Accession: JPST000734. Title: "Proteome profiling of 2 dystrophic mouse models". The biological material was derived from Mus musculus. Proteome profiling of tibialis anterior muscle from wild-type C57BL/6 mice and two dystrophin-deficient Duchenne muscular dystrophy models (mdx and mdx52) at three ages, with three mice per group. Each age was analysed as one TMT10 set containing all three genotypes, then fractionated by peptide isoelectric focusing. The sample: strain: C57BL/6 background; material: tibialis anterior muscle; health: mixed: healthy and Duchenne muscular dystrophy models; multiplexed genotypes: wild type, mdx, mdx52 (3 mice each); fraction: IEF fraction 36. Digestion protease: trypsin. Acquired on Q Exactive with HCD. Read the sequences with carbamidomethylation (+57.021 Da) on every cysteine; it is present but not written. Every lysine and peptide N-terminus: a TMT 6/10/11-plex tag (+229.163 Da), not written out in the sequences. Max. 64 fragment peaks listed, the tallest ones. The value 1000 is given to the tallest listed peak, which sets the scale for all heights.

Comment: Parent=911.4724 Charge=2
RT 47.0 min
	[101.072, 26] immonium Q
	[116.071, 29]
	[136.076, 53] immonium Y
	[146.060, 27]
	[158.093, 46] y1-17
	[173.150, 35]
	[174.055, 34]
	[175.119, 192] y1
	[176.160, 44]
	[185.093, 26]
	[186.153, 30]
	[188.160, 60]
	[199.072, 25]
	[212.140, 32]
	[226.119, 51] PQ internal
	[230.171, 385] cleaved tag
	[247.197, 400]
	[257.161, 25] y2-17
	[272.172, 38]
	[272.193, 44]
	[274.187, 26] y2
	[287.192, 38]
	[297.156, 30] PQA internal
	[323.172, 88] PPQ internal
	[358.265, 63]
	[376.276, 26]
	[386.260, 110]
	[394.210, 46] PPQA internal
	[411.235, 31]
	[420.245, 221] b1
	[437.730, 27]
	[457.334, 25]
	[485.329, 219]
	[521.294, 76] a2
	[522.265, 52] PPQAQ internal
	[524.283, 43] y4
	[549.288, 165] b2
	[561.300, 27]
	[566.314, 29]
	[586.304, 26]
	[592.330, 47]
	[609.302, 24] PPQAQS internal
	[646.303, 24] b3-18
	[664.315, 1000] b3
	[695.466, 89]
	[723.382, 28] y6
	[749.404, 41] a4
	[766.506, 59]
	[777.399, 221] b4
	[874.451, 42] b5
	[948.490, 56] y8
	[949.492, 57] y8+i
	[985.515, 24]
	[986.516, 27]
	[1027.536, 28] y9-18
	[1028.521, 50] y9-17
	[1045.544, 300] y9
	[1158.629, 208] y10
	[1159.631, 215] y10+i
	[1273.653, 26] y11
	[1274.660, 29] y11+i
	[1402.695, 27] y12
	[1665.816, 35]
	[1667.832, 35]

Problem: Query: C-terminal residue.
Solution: It is arginine (R).

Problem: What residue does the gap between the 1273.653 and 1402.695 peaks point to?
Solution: The separation is 129.042, consistent with glutamate (E) at residue mass 129.043.

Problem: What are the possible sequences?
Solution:
1. W[+3.9949]EDLPPQAQSYVR (90%)